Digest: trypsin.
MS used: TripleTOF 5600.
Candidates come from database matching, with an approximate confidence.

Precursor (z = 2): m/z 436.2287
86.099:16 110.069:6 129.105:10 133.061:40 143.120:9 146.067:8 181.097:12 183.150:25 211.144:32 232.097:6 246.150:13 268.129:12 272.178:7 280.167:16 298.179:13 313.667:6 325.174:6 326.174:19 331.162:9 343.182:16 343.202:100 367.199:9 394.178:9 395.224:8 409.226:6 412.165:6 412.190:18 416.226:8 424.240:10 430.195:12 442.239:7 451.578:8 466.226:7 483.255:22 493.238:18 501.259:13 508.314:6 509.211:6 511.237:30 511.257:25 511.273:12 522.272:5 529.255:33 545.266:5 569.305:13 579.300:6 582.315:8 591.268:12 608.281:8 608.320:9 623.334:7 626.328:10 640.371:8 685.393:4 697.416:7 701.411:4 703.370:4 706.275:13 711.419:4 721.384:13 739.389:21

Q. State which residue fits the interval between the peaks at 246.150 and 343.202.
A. The step is 97.052; proline (P) has residue mass 97.053 and matches it.

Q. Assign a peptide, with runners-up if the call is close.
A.
* SGSPTVPIN (0.99)

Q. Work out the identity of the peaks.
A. y3+ at 343.202, y1+ at 133.061, b6+ at 529.255, int. PI at 211.144, b6-H2O+ at 511.257, int. PI-CO at 183.150, b8+ at 739.389, y3-NH3+ at 326.174, b5-H2O+ at 412.190, int. PTV-H2O at 280.167, Imm-L/I at 86.099, y2+ at 246.150, int. PTV at 298.179, b8-H2O+ at 721.384, b5+ at 430.195, b7+ at 626.328, b7-H2O+ at 608.320, y6+ at 640.371, y6-NH3+ at 623.334, b3+ at 232.097, int. PTVPI at 508.314

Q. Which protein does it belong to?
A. Isoform Delta 12 of Calcium/calmodulin-dependent protein kinase type II subunit delta (CAMK2D, Q13557-12), residues 470 to 478.